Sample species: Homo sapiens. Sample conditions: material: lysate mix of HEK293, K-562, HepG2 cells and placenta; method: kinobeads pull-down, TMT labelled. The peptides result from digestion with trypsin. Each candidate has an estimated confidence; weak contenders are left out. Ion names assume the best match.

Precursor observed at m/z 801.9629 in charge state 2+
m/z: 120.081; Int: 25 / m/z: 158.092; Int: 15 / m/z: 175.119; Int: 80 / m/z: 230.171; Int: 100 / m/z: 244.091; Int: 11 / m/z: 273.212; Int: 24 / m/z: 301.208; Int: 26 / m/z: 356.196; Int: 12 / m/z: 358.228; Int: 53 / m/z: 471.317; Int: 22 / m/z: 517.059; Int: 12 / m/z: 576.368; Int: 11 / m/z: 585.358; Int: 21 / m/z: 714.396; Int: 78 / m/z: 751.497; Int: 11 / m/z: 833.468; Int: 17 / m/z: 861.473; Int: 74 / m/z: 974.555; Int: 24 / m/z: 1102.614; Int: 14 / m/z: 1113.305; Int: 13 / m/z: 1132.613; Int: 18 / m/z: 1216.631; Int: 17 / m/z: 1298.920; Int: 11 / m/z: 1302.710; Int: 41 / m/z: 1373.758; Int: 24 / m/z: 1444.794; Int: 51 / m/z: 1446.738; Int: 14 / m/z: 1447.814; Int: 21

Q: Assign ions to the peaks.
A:
  120.081 immonium F
  158.092 y1-NH3
  175.119 y1
  230.171 cleaved tag
  273.212 a1
  301.208 b1
  356.196 int(IQN)
  358.228 b2
  471.317 b3
  585.358 b4
  714.396 b5
  833.468 a6
  861.473 b6
  974.555 b7
  1102.614 b8
  1132.613 y9
  1302.710 y11

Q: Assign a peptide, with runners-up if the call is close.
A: {"(tmt)-AGLNEFIQNLVR": "99%"}

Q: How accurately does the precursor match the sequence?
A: The deviation from the calculated m/z of 801.9619 is +1.3 ppm.

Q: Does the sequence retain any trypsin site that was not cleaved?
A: It has none.

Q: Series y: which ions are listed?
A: y1, y9 and y11.

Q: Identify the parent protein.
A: Serine/threonine-protein kinase Sgk3 (SGK3, Q96BR1), residues 92 to 103.